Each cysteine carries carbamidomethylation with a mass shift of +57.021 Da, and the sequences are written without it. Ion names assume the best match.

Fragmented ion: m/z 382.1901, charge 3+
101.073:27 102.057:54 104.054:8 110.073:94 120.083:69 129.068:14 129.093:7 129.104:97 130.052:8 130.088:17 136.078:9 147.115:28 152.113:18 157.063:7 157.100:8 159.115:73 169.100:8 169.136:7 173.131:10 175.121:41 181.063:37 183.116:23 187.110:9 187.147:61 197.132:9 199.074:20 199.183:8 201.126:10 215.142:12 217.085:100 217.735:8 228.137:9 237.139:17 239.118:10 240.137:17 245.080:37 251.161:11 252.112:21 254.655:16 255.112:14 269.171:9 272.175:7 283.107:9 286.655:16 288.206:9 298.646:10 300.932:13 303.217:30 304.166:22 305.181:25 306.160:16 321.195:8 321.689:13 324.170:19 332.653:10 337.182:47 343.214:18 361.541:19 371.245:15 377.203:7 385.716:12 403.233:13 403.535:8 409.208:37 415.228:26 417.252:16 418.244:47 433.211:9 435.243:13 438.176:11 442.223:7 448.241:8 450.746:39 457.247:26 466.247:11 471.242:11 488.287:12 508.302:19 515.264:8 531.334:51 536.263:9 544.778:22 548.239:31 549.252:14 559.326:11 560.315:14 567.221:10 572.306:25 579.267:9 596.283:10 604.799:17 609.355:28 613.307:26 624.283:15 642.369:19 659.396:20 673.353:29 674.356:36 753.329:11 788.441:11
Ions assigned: 175.12 y1 +R | 288.21 y2 +L | 435.24 y3 +M[+15.9949] | 572.31 y4 +H | 286.66 y4²⁺ | 673.35 y5 +T | 337.18 y5²⁺ | 415.23 y7²⁺ +GV | 450.75 y8²⁺ +A | 515.26 y9²⁺ +E | 245.08 b2 +DE | 371.25 y3-CH4SO | 508.30 y4-CH4SO | 254.66 y4-CH4SO²⁺ | 609.36 y5-CH4SO | 305.18 y5-CH4SO²⁺ | 217.09 a2 | 228.14 internal AGV | 102.06 E immonium | 104.05 M immonium | 110.07 H immonium
Proposed peptides:
- DEAGVTHM[+15.9949]LR, probability 0.99
Modified residues: oxidation on M8 | Elemental formula: C46H77N15O17S | Mass error: +12.4 ppm | Bond coverage: 8 of 9 | From protein: tRNA-specific 2-thiouridylase MnmA (mnmA, A0AAW9K9J1) | Species: Carnobacterium maltaromaticum
Probably mixed in: LSVHNGEEQLDRK (4+, m/z 381.96): 147.12 y1 | 201.13 b2 | 303.22 y2 | 418.24 y3 | 531.33 y4 | 659.40 y5 | 788.44 y6

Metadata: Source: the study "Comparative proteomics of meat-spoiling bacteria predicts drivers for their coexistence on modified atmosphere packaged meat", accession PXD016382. Experimental condition: material: bacterial cells; medium: meat simulation medium; time: exponential growth phase. The peptides come from proteins digested with trypsin. Recorded with HCD fragmentation (instrument: Q Exactive HF-X).